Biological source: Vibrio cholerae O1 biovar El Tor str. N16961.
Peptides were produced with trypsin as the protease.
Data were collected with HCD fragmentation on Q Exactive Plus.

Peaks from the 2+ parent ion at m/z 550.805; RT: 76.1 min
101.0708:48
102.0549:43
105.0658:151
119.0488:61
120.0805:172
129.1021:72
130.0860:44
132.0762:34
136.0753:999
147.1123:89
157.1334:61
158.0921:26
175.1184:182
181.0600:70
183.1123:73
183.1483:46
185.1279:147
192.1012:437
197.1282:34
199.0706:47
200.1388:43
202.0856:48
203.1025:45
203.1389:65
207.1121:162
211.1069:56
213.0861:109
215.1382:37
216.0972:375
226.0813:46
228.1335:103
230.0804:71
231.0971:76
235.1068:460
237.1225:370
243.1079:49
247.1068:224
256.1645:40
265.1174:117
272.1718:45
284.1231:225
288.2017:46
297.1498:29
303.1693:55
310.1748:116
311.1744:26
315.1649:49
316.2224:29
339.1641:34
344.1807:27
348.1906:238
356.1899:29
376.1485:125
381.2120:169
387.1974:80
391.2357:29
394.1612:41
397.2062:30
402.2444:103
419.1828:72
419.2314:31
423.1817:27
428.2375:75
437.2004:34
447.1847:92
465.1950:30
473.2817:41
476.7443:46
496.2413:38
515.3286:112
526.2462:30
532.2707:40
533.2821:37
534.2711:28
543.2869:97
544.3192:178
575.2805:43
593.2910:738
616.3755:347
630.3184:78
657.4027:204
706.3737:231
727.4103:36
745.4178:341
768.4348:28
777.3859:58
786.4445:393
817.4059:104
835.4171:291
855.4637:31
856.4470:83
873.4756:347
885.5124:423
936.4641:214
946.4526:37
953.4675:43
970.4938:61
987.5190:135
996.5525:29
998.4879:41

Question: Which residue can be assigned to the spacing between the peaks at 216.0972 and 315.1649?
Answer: The difference is 99.0677, which corresponds to valine (V), residue mass 99.0684.

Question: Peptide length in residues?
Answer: Number of residues: 10.

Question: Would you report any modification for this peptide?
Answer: No reportable modification.

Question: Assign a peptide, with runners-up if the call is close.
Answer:
1) SQVEIANLAR, probability 98%

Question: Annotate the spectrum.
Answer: 885.5124 [y8] | 786.4445 [y7] | 216.0972 [b2] | 657.4027 [y6] | 175.1184 [y1] | 544.3192 [y5] | 315.1649 [b3] | 101.0708 [imm. Q] | 199.0706 [b2-NH3] | 102.0549 [imm. E] | 473.2817 [y4] | 996.5525 [y9-NH3] | 768.4348 [y7-H2O] | 158.0921 [y1-NH3]
Likely interfering peptide: INQETLNLR, 2+, precursor 550.81. Ions: 228.1335 [b2] | 288.2017 [y2] | 356.1899 [b3] | 402.2444 [y3] | 515.3286 [y4] | 616.3755 [y5] | 745.4178 [y6] | 873.4756 [y7] | 987.5190 [y8]